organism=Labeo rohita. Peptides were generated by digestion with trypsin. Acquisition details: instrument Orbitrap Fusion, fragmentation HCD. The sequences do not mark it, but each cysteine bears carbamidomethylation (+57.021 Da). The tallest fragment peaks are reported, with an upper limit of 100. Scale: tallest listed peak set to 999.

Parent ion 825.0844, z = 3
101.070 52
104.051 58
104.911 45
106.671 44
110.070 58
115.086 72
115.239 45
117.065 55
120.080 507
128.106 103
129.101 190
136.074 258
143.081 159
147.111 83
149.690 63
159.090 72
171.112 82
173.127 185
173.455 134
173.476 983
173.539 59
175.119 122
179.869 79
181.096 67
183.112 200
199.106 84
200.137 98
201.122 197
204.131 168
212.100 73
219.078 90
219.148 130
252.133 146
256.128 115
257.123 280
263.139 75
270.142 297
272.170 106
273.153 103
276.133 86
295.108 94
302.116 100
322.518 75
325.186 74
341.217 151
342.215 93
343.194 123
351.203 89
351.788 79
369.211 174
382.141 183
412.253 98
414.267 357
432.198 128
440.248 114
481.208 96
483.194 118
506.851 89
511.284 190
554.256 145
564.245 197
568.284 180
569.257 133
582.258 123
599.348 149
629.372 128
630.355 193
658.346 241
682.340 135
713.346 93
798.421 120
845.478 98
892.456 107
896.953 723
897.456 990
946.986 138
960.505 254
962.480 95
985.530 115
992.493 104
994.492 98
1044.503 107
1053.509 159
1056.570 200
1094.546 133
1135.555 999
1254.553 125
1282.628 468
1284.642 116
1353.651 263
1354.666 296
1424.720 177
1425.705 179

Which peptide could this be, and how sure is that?
VTSMYVPTGLAAFPNELLHCPR
How sure: firm

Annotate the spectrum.
104.051 = imm M, 110.070 = imm H, 120.080 = imm F, 136.074 = imm Y, 173.127 = a2, 175.119 = y1, 183.112 = b2-H2O, 201.122 = b2, 256.128 = int. PTG, 270.142 = b3-H2O, 272.170 = y2, 343.194 = int. TGLA, 369.211 = int. PTGL, 382.141 = int. SMY, 432.198 = y3, 440.248 = int. PTGLA, 481.208 = int. SMYV, 511.284 = int. PTGLAA, 554.256 = a5, 564.245 = b5-H2O, 568.284 = y9^2, 569.257 = y4, 582.258 = b5, 682.340 = y5, 896.953 = y16^2, 897.456 = y16^2 M+1, 1135.555 = y9, 1282.628 = y10, 1353.651 = y11, 1354.666 = y11 M+1, 1424.720 = y12

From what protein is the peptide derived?
Epoxide hydrolase 1 (H4Q32_009395, A0ABQ8M7Z4), residues 296 to 317; the same sequence is also encoded elsewhere (other genes: 1).

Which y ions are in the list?
y1, y2, y3, y4, y5, y9, y10, y11, y12 and y16.

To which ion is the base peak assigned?
Assignment for m/z 1135.555: y9, i.e. the last 9 residues (PNELLHCPR), charge 1+.

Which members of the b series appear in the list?
b2 and b5.